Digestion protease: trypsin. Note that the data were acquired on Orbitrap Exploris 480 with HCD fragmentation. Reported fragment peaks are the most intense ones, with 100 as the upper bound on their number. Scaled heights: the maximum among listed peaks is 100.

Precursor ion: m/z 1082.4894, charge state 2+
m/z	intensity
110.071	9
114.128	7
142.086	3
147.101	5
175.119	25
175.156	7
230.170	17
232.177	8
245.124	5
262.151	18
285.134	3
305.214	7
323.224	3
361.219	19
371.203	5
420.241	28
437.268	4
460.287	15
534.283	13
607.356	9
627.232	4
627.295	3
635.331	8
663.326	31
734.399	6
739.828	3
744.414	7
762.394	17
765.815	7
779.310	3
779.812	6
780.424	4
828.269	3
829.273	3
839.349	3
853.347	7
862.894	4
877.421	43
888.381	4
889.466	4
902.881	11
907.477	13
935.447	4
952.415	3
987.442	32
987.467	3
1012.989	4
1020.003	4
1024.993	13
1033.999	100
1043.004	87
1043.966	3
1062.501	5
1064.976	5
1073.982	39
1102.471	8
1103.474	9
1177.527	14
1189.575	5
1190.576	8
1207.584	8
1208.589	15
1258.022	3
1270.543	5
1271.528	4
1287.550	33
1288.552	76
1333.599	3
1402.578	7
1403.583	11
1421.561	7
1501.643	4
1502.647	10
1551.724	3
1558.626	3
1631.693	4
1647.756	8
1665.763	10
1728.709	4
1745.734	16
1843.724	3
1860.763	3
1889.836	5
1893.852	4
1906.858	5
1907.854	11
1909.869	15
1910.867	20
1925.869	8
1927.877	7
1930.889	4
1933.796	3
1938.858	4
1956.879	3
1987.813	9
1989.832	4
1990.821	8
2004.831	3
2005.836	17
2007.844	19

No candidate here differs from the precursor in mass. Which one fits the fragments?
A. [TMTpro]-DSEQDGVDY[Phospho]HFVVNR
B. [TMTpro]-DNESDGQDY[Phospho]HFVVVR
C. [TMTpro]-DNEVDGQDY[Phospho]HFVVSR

C = [TMTpro]-DNEVDGQDY[Phospho]HFVVSR. b and y ion matches: 5 for A, 6 for B and 19 for C.

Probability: 99%
Fragment matches: y1 = 175.119; y2 = 262.151; y3 = 361.219; y4 = 460.287; y5 = 607.356; y6 = 744.414; y7 = 987.442; y8 = 1102.471; y10 = 1287.550; y11 = 1402.578; y12 = 1501.643; b1 = 420.241; b2 = 534.283; b3 = 663.326; b4 = 762.394; b5 = 877.421; b7 = 1062.501; b8 = 1177.527; b10++ = 779.310; y2-NH3 = 245.124; a3 = 635.331; a4 = 734.399; prec-NH3++ = 1073.982; internal Y[Phospho]HFV = 627.232; imm. H = 110.071; cleaved tag = 305.214; y8 isotope = 1103.474; y11 isotope = 1403.583